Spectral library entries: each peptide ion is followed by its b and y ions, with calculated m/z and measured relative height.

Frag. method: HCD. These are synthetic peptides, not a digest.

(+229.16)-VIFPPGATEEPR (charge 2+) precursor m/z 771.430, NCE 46
175.119 36 y1
272.172 80 y2
329.239 100 b1
380.185 2 y7^2+
401.214 5 y3
442.323 47 b2
530.257 2 y4
589.391 28 b3
631.305 2 y5
702.342 2 y6
759.363 5 y7
840.518 2 b6
856.416 7 y8
953.469 9 y9
1100.537 3 y10
1213.621 3 y11

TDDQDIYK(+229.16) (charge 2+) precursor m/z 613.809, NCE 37
217.082 19 b2
332.109 14 b3
376.276 48 y1
460.167 3 b4
539.339 100 y2
575.194 8 b5
652.423 31 y3
767.450 32 y4
895.509 3 y5
1010.536 3 y6

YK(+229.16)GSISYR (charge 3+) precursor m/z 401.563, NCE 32
175.119 72 y1
261.168 3 b2^2+
313.169 5 y5^2+
338.182 12 y2
425.214 100 y3
520.309 61 y7^2+
521.328 25 b2
538.298 49 y4
578.350 10 b3
625.330 12 y5
665.382 11 b4
682.352 73 y6

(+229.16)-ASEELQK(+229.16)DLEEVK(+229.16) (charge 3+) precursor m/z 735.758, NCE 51
301.207 57 b1
376.276 45 y1
388.239 40 b2
475.344 19 y2
517.282 68 b3
604.387 11 y3
646.325 100 b4
680.380 12 b8^2+
733.429 5 y4
736.922 2 b9^2+
759.409 29 b5
801.443 2 b10^2+
846.513 8 y5
887.467 18 b6
961.540 2 y6

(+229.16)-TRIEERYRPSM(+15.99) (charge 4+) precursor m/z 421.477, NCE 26
166.053 33 y1
244.163 20 b2^2+
338.868 20 b6^3+
350.138 11 y3
365.226 100 b4^2+
413.205 27 y6^2+
429.748 22 b5^2+
445.256 20 b8^3+
477.727 69 y7^2+
506.239 13 y4
506.618 69 b10^3+
542.248 16 y8^2+
598.790 24 y9^2+
669.302 11 y5